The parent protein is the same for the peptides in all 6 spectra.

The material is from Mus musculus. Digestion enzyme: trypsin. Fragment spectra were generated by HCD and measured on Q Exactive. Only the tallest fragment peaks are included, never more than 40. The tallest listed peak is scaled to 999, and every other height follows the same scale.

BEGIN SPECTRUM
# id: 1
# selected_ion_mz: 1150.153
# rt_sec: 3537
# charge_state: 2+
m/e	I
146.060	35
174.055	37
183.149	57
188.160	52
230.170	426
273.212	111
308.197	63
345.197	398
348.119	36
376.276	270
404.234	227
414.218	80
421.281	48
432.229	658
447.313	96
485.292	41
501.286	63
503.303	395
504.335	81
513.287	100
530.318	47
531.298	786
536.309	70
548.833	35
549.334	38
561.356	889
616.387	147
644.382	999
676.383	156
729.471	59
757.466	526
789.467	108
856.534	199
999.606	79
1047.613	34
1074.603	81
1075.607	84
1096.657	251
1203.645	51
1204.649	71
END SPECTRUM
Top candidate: [TMT6plex]-DSVLLVW[Dioxidation]EPPIIDGGAK[TMT6plex]
Estimated probability: 0.90
Fragment ions: 230.170: whole tag, 308.197: int PPI, 345.197: b1, 348.119: int W[Dioxidation]E, 376.276: y1, 404.234: a2, 414.218: b2-H2O, 421.281: int PPII, 432.229: b2, 447.313: y2, 503.303: a3, 504.335: y3, 513.287: b3-H2O, 531.298: b3, 536.309: int PPIID, 548.833: y9++, 549.334: y9++ 13C, 561.356: y4, 616.387: a4, 644.382: b4, 676.383: y5, 729.471: a5, 757.466: b5, 789.467: y6, 856.534: b6, 999.606: y8, 1074.603: b7, 1075.607: b7 13C, 1096.657: y9, 1203.645: b8, 1204.649: b8 13C

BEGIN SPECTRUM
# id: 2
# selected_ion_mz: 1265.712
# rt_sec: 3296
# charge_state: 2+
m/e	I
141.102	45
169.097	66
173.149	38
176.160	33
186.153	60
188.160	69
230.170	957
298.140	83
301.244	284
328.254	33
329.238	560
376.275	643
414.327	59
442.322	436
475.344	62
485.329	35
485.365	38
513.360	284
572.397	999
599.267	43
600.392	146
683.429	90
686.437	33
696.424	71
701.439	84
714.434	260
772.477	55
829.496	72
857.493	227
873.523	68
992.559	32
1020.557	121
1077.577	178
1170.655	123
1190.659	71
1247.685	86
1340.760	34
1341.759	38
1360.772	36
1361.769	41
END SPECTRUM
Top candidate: [TMT6plex]-VLASNE[Methyl]YGIGLPAETAEPVK[TMT6plex]
Estimated probability: 0.90
Fragment ions: 141.102: int PA-CO, 169.097: int PA, 230.170: whole tag, 298.140: int PAE, 301.244: a1, 329.238: b1, 376.275: y1, 414.327: a2, 442.322: b2, 475.344: y2, 485.365: a3, 513.360: b3, 572.397: y3, 599.267: int PAETAE, 600.392: b4, 683.429: y4-H2O, 686.437: a5, 696.424: b5-H2O, 701.439: y4, 714.434: b5, 772.477: y5, 829.496: a6, 857.493: b6, 873.523: y6, 992.559: a7, 1020.557: b7, 1077.577: b8, 1170.655: y9, 1190.659: b9, 1247.685: b10, 1340.760: y11, 1341.759: y11 13C, 1360.772: b11, 1361.769: b11 13C

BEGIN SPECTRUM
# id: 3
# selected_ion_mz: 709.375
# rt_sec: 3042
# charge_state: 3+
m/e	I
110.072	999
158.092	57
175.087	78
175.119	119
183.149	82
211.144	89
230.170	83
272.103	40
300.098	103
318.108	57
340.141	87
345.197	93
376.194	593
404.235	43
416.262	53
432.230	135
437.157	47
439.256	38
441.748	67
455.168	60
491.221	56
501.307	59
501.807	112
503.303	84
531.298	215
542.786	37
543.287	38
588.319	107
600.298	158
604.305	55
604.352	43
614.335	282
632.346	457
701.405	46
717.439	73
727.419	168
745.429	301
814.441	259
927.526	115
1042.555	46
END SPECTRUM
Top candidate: [TMT6plex]-DSVTLHW[Oxidation]DLPLIDGGSR
Estimated probability: 0.90
Fragment ions: 110.072: immonium H, 158.092: y1-NH3, 175.119: y1, 183.149: int LP-CO, 211.144: int LP, 230.170: whole tag, 318.108: int W[Oxidation]D, 340.141: int HW[Oxidation], 345.197: b1, 376.194: y4, 404.235: a2, 432.230: b2, 439.256: int DLPL, 441.748: b6++, 455.168: int HW[Oxidation]D, 491.221: y5, 503.303: a3, 531.298: b3, 542.786: b7++, 543.287: b7++ 13C, 600.298: b8++, 604.305: y6, 604.352: a4, 614.335: b4-H2O, 632.346: b4, 717.439: a5, 727.419: b5-H2O, 745.429: b5, 814.441: y8, 927.526: y9, 1042.555: y10

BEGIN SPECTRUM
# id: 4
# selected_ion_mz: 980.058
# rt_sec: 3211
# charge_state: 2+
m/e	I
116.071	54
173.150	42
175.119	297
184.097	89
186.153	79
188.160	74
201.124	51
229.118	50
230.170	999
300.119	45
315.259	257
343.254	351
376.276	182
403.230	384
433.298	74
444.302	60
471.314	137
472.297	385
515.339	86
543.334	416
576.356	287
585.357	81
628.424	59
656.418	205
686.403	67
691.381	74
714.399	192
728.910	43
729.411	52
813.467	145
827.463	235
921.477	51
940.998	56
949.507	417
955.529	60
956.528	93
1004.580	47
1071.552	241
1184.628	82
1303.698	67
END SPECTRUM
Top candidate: [TMT6plex]-IEALPSDISIDE[Methyl]GK[TMT6plex]
Estimated probability: 0.90
Fragment ions: 230.170: whole tag, 300.119: int PSD, 315.259: a1, 343.254: b1, 376.276: y1, 433.298: y2, 444.302: a2, 472.297: b2, 515.339: a3, 543.334: b3, 576.356: y3, 628.424: a4, 656.418: b4, 691.381: y4, 955.529: b7, 1004.580: y7, 1303.698: y10

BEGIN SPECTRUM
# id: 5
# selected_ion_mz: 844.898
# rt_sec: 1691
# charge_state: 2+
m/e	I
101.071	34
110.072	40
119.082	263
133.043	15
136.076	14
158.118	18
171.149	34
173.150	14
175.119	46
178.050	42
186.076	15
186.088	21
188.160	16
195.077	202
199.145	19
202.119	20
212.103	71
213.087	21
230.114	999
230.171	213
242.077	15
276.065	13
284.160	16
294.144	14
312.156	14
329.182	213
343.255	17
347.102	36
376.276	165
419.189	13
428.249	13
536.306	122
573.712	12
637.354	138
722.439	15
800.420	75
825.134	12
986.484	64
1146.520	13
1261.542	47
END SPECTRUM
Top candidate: TQVVDC[Carbamidomethyl]GEYTC[Carbamidomethyl]K[TMT6plex]
Estimated probability: 0.99
Fragment ions: 101.071: immonium Q, 133.043: immonium C(cam), 136.076: immonium Y, 171.149: int VV-CO, 199.145: int VV, 202.119: a2, 212.103: b2-H2O, 213.087: b2-NH3, 230.114: b2, 230.171: whole tag, 276.065: int DC[Carbamidomethyl], 312.156: b3-NH3, 329.182: b3, 347.102: int C[Carbamidomethyl]GE, 376.276: y1, 428.249: b4, 536.306: y2, 637.354: y3, 800.420: y4, 986.484: y6, 1146.520: y7, 1261.542: y8

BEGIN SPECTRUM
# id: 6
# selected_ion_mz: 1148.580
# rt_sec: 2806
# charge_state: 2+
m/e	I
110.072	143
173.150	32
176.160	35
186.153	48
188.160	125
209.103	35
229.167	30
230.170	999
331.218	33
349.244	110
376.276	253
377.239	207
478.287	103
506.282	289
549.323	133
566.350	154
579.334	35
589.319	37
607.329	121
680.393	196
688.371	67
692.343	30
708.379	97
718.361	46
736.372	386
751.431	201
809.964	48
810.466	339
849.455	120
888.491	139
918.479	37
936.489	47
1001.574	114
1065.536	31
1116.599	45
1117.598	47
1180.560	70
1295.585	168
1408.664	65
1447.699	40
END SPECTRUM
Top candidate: [TMT6plex]-FETEISEDDIHANW[Trp->Kynurenin]K[TMT6plex]
Estimated probability: 0.90
Fragment ions: 110.072: immonium H, 209.103: int HA, 230.170: whole tag, 349.244: a1, 376.276: y1, 377.239: b1, 478.287: a2, 506.282: b2, 549.323: y2-NH3, 566.350: y2, 579.334: a3, 589.319: b3-H2O, 607.329: b3, 680.393: y3, 708.379: a4, 718.361: b4-H2O, 736.372: b4, 751.431: y4, 849.455: b5, 888.491: y5, 918.479: b6-H2O, 936.489: b6, 1001.574: y6, 1065.536: b7, 1116.599: y7, 1117.598: y7 13C, 1180.560: b8, 1295.585: b9, 1408.664: b10, 1447.699: y10

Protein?
Titin (Ttn, A2ASS6).